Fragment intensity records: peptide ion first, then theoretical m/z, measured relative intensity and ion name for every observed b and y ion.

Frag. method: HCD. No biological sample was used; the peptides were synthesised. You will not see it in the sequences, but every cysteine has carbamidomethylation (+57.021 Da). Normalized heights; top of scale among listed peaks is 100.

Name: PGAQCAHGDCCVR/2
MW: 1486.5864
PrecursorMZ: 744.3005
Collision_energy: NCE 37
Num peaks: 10
155.08 21 b2
175.12 19 y1
226.12 42 b3
354.18 16 b4
594.25 65 y4
695.77 17 y12^2
766.30 100 y6
903.36 99 y7
974.39 71 y8
1134.42 60 y9

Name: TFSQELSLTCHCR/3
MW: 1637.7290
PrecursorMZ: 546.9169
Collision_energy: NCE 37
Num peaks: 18
175.12 19 y1
249.12 33 b2
316.62 7 y4^2
335.15 21 y2
336.16 8 b3
367.15 14 y5^2
423.69 10 y6^2
467.21 19 y7^2
472.21 31 y3
523.75 14 y8^2
588.27 10 y9^2
632.24 50 y4
695.81 21 y11^2
733.29 76 y5
846.37 43 y6
933.40 100 y7
1046.49 44 y8
1175.53 29 y9

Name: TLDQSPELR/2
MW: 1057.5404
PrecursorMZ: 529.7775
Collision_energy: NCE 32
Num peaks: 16
175.12 17 y1
215.14 82 b2
257.65 2 y4^2
288.20 8 y2
301.17 1 y5^2
330.17 10 b3
365.20 1 y6^2
417.25 1 y3
458.22 1 b4
479.25 1 y8^2
514.30 39 y4
545.26 2 b5
601.33 40 y5
729.39 29 y6
844.42 100 y7
957.50 2 y8

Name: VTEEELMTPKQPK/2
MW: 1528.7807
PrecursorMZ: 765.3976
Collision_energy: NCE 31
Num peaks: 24
147.11 9 y1
201.12 25 b2
244.17 75 y2
330.17 8 b3
372.22 14 y3
459.21 18 b4
500.32 3 y4
536.30 7 y9^2
588.25 21 b5
597.37 100 y5
600.82 12 y10^2
665.34 36 y11^2
698.42 71 y6
701.34 21 b6
715.86 44 y12^2
829.46 72 y7
832.38 7 b7
933.42 7 b8
942.54 52 y8
1071.59 38 y9
1158.57 2 b10
1200.63 23 y10
1286.63 22 b11
1329.67 20 y11

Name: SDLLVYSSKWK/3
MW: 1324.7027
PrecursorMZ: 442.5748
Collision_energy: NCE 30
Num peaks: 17
147.11 16 y1
203.07 46 b2
316.15 21 b3
318.18 2 y5^2
333.19 18 y2
399.71 19 y6^2
429.23 3 b4
449.25 20 y7^2
461.29 3 y3
505.79 20 y8^2
528.30 2 b5
548.32 17 y4
562.33 9 y9^2
635.35 59 y5
798.41 100 y6
897.48 49 y7
1010.57 5 y8

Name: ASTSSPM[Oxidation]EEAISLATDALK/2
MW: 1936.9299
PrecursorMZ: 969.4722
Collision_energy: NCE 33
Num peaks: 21
147.11 9 y1
159.08 1 b2
260.20 8 y2
331.23 10 y3
434.19 2 b5
446.26 8 y4
547.31 18 y5
618.35 24 y6
704.36 2 y13^2
731.43 13 y7
752.88 100 y14^2
796.40 10 y15^2
818.46 63 y8
931.55 29 y9
936.36 4 b9
1002.58 37 y10
1120.48 2 b11
1131.63 24 y11
1260.67 26 y12
1407.70 7 y13
1504.76 34 y14

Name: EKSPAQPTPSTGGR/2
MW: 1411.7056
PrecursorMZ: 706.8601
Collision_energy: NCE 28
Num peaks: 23
175.12 1 y1
258.14 13 b2
289.16 2 y3
345.18 34 b3
386.70 2 y8^2
390.21 1 y4
442.23 3 b4
450.73 4 y9^2
477.24 1 y5
513.27 3 b5
534.78 36 y11^2
574.29 16 y6
578.29 35 y12^2
641.33 22 b6
642.34 16 y13^2
675.34 4 y7
738.38 1 b7
772.39 100 y8
839.43 5 b8
900.45 13 y9
971.49 5 y10
1068.54 53 y11
1155.58 28 y12

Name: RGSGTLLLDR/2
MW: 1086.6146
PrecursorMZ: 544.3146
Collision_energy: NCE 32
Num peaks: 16
175.12 100 y1
214.13 1 b2
290.15 2 y2
343.20 2 b7^2
358.18 1 b4
403.23 3 y3
459.23 3 b5
572.32 15 b6
629.40 2 y5
685.40 26 b7
730.45 2 y6
787.47 2 y7
798.48 13 b8
874.50 5 y8
913.51 77 b9
931.52 24 y9

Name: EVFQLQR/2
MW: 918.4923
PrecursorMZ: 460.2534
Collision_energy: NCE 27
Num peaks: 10
175.12 16 y1
229.12 18 b2
272.66 2 y4^2
303.18 31 y2
346.20 26 y5^2
416.26 67 y3
504.25 1 b4
544.32 52 y4
691.39 100 y5
790.46 2 y6